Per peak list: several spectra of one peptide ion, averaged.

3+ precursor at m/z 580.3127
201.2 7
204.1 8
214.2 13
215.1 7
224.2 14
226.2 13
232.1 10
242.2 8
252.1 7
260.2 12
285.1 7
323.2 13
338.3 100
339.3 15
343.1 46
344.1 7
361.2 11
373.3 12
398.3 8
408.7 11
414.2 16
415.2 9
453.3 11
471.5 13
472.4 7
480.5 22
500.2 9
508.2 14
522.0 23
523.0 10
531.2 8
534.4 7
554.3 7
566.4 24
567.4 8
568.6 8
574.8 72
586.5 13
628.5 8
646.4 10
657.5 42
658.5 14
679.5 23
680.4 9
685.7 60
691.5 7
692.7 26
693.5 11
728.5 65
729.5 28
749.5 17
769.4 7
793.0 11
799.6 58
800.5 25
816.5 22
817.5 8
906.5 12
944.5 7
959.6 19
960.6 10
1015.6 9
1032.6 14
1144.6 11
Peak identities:
338.3 → y2
453.3 → y3
566.4 → y4
679.5 → y5
816.5 → y6
944.5 → y7
1015.6 → y8
1144.6 → y9
685.7 → y11(2+)
749.5 → y12(2+)
242.2 → b2
398.3 → b7(2+)
531.2 → b9(2+)
799.6 → y6-NH3
224.2 → b2-H2O
522.0 → b9-H2O(2+)
692.7 → b12-H2O(2+)
214.2 → a2
574.8 → precursor-H2O(3+)
567.4 → y4+i
680.4 → y5+i
800.5 → y6-NH3+i
817.5 → y6+i
Sequence: QLKPQEAQHLLDYR [99%]
PTMs: none | Chemical formula: C77H123N23O23 | Intensity explained: 49% | Bond coverage: 10 of 13 | Taxon: Escherichia coli | Order not fixed by the main ion series: Q1-L2, P4-Q5, Y13-R14

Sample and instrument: Species sampled: Escherichia coli. Method used for fragmentation: HCD. Fragment tolerance: 0.5 m/z.